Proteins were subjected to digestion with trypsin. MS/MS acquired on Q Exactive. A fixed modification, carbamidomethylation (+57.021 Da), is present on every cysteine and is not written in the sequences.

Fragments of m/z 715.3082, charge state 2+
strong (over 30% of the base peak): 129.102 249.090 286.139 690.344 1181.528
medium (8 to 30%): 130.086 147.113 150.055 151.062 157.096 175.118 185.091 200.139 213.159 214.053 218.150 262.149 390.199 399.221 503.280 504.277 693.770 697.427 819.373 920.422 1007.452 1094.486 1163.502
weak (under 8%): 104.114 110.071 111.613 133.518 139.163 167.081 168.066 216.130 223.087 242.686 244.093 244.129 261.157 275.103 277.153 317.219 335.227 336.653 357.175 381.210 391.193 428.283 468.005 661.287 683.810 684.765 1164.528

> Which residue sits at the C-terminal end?
Arginine, written R.

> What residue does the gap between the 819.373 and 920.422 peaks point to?
The peaks are 101.049 apart, matching threonine (T) with residue mass 101.048.

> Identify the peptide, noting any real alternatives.
TM[Oxidation]SSSTEGELESR 99%

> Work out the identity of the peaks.
ion	m/z
y1+ +R	175.118
y2+ +S	262.149
y3+ +E	391.193
y4+ +L	504.277
y6+ +GE	690.344
y7+ +E	819.373
y8+ +T	920.422
y9+ +S	1007.452
y10+ +S	1094.486
y11+ +S	1181.528
b2+ +TM[Oxidation]	249.090
y11-H2O+	1163.502
b2-CH4SO+	185.091

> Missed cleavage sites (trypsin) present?
Zero missed sites.